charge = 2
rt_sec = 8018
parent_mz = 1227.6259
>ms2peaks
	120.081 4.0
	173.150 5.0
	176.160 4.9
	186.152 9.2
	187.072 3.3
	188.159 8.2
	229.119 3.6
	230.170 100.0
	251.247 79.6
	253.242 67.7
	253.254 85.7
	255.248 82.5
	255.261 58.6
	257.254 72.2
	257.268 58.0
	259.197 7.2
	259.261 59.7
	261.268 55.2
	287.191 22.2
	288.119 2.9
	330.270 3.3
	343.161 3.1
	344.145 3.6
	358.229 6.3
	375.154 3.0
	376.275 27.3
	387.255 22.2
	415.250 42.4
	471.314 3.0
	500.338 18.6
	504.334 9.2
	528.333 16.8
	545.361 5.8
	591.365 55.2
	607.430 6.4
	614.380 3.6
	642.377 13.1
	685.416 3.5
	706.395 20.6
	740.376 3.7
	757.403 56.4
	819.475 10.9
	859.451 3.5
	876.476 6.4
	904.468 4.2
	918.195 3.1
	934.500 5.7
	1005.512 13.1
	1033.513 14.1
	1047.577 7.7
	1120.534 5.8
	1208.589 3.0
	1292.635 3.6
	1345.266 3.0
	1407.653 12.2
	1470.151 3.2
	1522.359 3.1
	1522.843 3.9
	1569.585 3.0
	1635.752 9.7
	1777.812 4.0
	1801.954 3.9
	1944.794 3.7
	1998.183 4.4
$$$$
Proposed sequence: [TMT6plex]-GQLNDFESTADIDIN[Deamidated]SQK[TMT6plex] (99%)
PTMs: a TMT 6/10/11-plex tag on the N-terminus, deamidation on N15 and a TMT 6/10/11-plex tag on K18 | Molecular formula: C99[13C]8H170N24[15N]2O39 | Monoisotopic mass: 2453.2328 Da | Error: +1.8 ppm | Explained intensity: 42% | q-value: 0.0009 | Protein's organism: Mytilus galloprovincialis | Measured neutral mass: 2453.237 Da
Matched peaks:
- imm(F), 120.081
- whole tag, 230.170
- a1, 259.197
- b1, 287.191
- int TAD, 288.119
- int LND, 343.161
- int DID, 344.145
- int STAD, 375.154
- y1, 376.275
- a2, 387.255
- b2, 415.250
- a3, 500.338
- y2, 504.334
- b3, 528.333
- y3, 591.365
- a4, 614.380
- b4, 642.377
- y4, 706.395
- b5-NH3, 740.376
- b5, 757.403
- y5, 819.475
- a6, 876.476
- b6, 904.468
- y6, 934.500
- a7, 1005.512
- b7, 1033.513
- y7, 1047.577
- b8, 1120.534
- b10, 1292.635
- b11, 1407.653
- b13, 1635.752

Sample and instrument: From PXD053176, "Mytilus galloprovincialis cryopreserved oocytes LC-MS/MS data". In terms of species, the sample is from Mytilus galloprovincialis. Experimental condition: material: oocytes; multiplexed conditions: seawater control, DMSO 1.5 M, ethylene glycol 1.5 M, each cryoprotectant with flash freezing or monitored slow freezing; fraction: 3. The protease here was trypsin. The spectra were recorded on LTQ Orbitrap Elite.